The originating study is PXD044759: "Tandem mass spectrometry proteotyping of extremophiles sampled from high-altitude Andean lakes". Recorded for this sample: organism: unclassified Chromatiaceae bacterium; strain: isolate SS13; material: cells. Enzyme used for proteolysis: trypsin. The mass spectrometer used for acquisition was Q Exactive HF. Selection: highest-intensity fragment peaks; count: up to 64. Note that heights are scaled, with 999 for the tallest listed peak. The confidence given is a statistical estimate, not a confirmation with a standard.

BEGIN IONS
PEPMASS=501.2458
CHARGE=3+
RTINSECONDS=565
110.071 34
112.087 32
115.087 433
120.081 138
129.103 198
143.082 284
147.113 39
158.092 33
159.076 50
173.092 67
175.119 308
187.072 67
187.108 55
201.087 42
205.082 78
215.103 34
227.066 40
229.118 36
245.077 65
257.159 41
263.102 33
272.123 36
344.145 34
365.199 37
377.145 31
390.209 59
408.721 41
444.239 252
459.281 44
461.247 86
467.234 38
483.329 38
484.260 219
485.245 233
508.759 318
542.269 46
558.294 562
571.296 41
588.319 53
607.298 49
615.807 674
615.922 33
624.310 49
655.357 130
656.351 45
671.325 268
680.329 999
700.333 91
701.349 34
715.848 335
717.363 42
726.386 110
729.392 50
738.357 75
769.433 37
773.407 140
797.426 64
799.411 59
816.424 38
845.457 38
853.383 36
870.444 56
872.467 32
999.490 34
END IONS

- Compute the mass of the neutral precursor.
  1500.716 Da, from (m/z − 1.00728) × 3.

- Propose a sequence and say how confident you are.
    AAEDVEAVEEQRR (0.99)

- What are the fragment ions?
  [(175.119, "y1"), (459.281, "y3"), (588.319, "y4"), (717.363, "y5"), (408.721, "y6(2+)"), (444.239, "y7(2+)"), (508.759, "y8(2+)"), (558.294, "y9(2+)"), (615.807, "y10(2+)"), (680.329, "y11(2+)"), (715.848, "y12(2+)"), (143.082, "b2"), (272.123, "b3"), (158.092, "y1-NH3"), (571.296, "y4-NH3"), (700.333, "y5-NH3"), (799.411, "y6-NH3"), (870.444, "y7-NH3"), (999.490, "y8-NH3"), (607.298, "y10-NH3(2+)"), (671.325, "y11-H2O(2+)"), (115.087, "a2"), (173.092, "int(AE-CO)"), (187.108, "int(DV-CO)"), (201.087, "int(AE)"), (215.103, "int(DV)"), (227.066, "int(ED-H2O)"), (229.118, "int(VE)"), (245.077, "int(ED)"), (344.145, "int(EDV)"), (112.087, "Imm-R-NH3")]